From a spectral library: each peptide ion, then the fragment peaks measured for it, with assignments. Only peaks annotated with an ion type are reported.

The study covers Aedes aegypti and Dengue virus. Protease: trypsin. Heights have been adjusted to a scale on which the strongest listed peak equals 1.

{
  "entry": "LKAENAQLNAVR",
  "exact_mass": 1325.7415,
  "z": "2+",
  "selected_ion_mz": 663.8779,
  "mass": [101.108, 175.119, 225.159, 228.133, 242.186, 295.212, 313.223, 345.224, 442.266, 459.265, 572.350, 607.333, 655.362, 700.408, 771.445, 868.467, 885.488, 1014.528, 1085.567],
  "ab": [0.02, 0.15, 0.05, 0.14, 0.17, 0.04, 0.09, 0.05, 0.02, 0.10, 0.12, 0.18, 0.02, 0.18, 0.19, 0.04, 0.30, 0.33, 1.00],
  "assignment": ["Imm-K", "y1", "b2-NH3", "int(LN)", "b2", "b3-H2O", "b3", "y3", "b4", "y4", "y5", "y11++", "precursor-NH3++", "y6", "y7", "y8-NH3", "y8", "y9", "y10"]
}
Estimated confidence: 99%

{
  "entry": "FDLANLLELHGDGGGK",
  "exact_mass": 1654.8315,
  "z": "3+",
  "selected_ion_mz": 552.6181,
  "mass": [120.081, 129.102, 130.086, 147.112, 157.133, 185.128, 186.087, 200.139, 201.123, 204.135, 228.134, 229.118, 235.107, 243.134, 263.102, 299.171, 314.145, 318.177, 348.190, 376.185, 433.201, 490.224, 491.747, 548.293, 627.282, 740.367, 851.398, 869.408, 982.493, 1095.581],
  "ab": [1.00, 0.15, 0.04, 0.05, 0.08, 0.08, 0.17, 0.15, 0.12, 0.04, 0.10, 0.08, 0.43, 0.05, 0.33, 0.22, 0.05, 0.16, 0.10, 0.05, 0.05, 0.28, 0.07, 0.04, 0.29, 0.18, 0.08, 0.30, 0.28, 0.06],
  "assignment": ["Imm-F", "y1-H2O", "y1-NH3", "y1", "int(LA-CO)", "int(LA)", "int(AN)", "int(NL-CO)", "int(DL-CO)", "y2", "int(NL)", "int(DL)", "a2", "int(LE)", "b2", "int(LAN)", "y7++", "y4", "a3", "b3", "y5", "y6", "y10++", "y11++", "y7", "y8", "y9-H2O", "y9", "y10", "y11"]
}
Estimated confidence: 99%

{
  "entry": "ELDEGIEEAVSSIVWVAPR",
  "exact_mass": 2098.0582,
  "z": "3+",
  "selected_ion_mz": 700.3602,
  "mass": [159.091, 171.112, 173.128, 175.118, 201.122, 215.138, 225.123, 243.133, 245.076, 255.144, 258.159, 259.092, 268.164, 272.170, 286.153, 302.098, 326.178, 330.128, 340.150, 343.207, 442.274, 526.216, 544.229, 628.353, 639.302, 657.307, 727.421, 768.340, 786.345, 840.510, 915.391, 927.529, 968.427, 986.427, 1014.574, 1085.496, 1113.647],
  "ab": [0.25, 0.04, 1.00, 0.12, 0.33, 0.13, 0.05, 0.09, 0.05, 0.12, 0.04, 0.08, 0.03, 0.18, 0.09, 0.09, 0.09, 0.04, 0.08, 0.29, 0.41, 0.16, 0.03, 0.87, 0.06, 0.09, 0.77, 0.03, 0.10, 0.14, 0.12, 0.17, 0.03, 0.18, 0.37, 0.08, 0.04],
  "assignment": ["Imm-W", "int(GI)", "int(SI-CO)", "y1", "int(SI)", "a2", "b2-H2O", "b2", "int(DE)", "y2-NH3", "int(VW-CO)", "int(EE)", "int(VAP)", "y2", "int(VW)", "int(DEG)", "y3-NH3", "int(EEA)", "b3-H2O", "y3", "y4", "b5-H2O", "b5", "y5", "b6-H2O", "b6", "y6", "b7-H2O", "b7", "y7", "b8", "y8", "b9-H2O", "b9", "y9", "b10", "y10"]
}
Estimated confidence: 99%

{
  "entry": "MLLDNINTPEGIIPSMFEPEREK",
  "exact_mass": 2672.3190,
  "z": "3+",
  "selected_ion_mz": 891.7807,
  "mass": [185.092, 199.107, 200.138, 216.097, 217.136, 227.101, 228.133, 230.077, 245.131, 284.123, 343.160, 358.215, 397.207, 432.255, 456.244, 473.241, 510.292, 570.256, 576.771, 587.287, 592.243, 625.297, 641.326, 658.349, 681.841, 683.341, 700.368, 787.392, 879.938, 898.435, 930.459, 934.459, 987.486, 1065.496, 1152.535, 1181.557, 1198.575, 1231.576, 1232.568, 1249.585, 1362.670, 1532.773, 1758.869],
  "ab": [0.04, 0.03, 0.03, 0.03, 0.47, 0.07, 0.03, 0.06, 0.25, 0.12, 0.10, 0.05, 0.17, 0.04, 0.04, 0.05, 0.09, 0.08, 0.02, 0.05, 0.03, 0.16, 0.03, 0.24, 0.04, 0.03, 0.06, 0.09, 0.11, 0.04, 0.03, 0.15, 0.06, 0.05, 0.09, 0.03, 0.04, 0.04, 0.05, 1.00, 0.15, 0.05, 0.11],
  "assignment": ["int(PS)", "int(TP)", "int(NI-CO)", "int(NT)", "a2", "int(PE)", "int(NI)", "int(DN)", "b2", "int(PEG)", "int(LDN)", "b3", "int(PEGI)", "y3", "int(LLDN)", "b4", "int(PEGII)", "b5-NH3", "y9++", "b5", "int(PSMFE)", "y10++", "y5-NH3", "y5", "y11++", "b6-NH3", "b6", "y6", "y15++", "b8-NH3", "y16++", "y7", "y17++", "y8", "y9", "b11-NH3", "b11", "y10-H2O", "y10-NH3", "y10", "y11", "y13", "y15"]
}
Estimated confidence: 99%

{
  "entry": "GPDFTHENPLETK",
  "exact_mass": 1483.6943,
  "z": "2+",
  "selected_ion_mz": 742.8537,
  "mass": [110.071, 120.081, 127.087, 129.102, 130.086, 147.112, 155.081, 183.149, 185.091, 203.102, 211.144, 212.102, 213.086, 230.149, 231.096, 248.160, 252.098, 270.107, 340.186, 359.191, 377.201, 407.200, 484.245, 498.213, 587.338, 619.268, 627.284, 655.280, 701.385, 733.849, 784.325, 830.427, 898.363, 967.481, 1068.530, 1108.497, 1220.516, 1237.537, 1330.606],
  "ab": [0.14, 0.08, 0.12, 1.00, 0.22, 0.29, 0.07, 0.07, 0.06, 0.11, 0.05, 0.06, 0.12, 0.07, 0.12, 0.30, 0.05, 0.20, 0.05, 0.11, 0.07, 0.06, 0.04, 0.04, 0.17, 0.04, 0.05, 0.05, 0.09, 0.05, 0.09, 0.12, 0.18, 0.19, 0.12, 0.06, 0.04, 0.12, 0.06],
  "assignment": ["Imm-H", "Imm-F", "a2", "y1-H2O", "y1-NH3", "y1", "b2", "int(PL-CO)", "int(PD-CO)", "int(ET-CO)", "int(PL)", "int(NP)", "int(PD)", "y2-H2O", "int(ET)", "y2", "b3-H2O", "b3", "int(PLE)", "y3-H2O", "y3", "y7-NH3++", "y8++", "b9++", "y5", "b11++", "a6", "b6", "y6", "precursor-H2O++", "b7", "y7", "b8", "y8", "y9", "b10", "b11-NH3", "b11", "y11"]
}
Estimated confidence: 99%

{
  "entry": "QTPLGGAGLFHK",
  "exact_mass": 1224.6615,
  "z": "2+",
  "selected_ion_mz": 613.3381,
  "mass": [86.097, 101.071, 110.071, 120.081, 129.066, 129.102, 130.086, 147.112, 183.149, 202.118, 211.144, 212.102, 213.086, 230.113, 266.161, 268.164, 284.171, 285.134, 310.139, 431.238, 498.783, 601.341, 604.329, 672.386, 729.401, 786.423, 899.506, 924.488, 996.560],
  "ab": [0.34, 0.08, 0.52, 0.14, 0.06, 0.50, 0.12, 0.19, 0.65, 0.31, 0.22, 0.48, 0.20, 0.28, 0.18, 0.09, 0.32, 0.11, 0.19, 0.18, 0.32, 0.14, 0.10, 0.06, 0.17, 1.00, 0.34, 0.06, 0.86],
  "assignment": ["Imm-L/I", "a1", "Imm-H", "Imm-F", "int(GA)", "y1-H2O", "y1-NH3", "y1", "int(PL-CO)", "a2", "int(PL)", "b2-H2O", "b2-NH3", "b2", "y2-H2O", "int(PLG)", "y2", "int(FH)", "b3-NH3", "y3", "y10++", "y5", "precursor-H2O++", "y6", "y7", "y8", "y9", "b10-H2O", "y10"]
}
Estimated confidence: 99%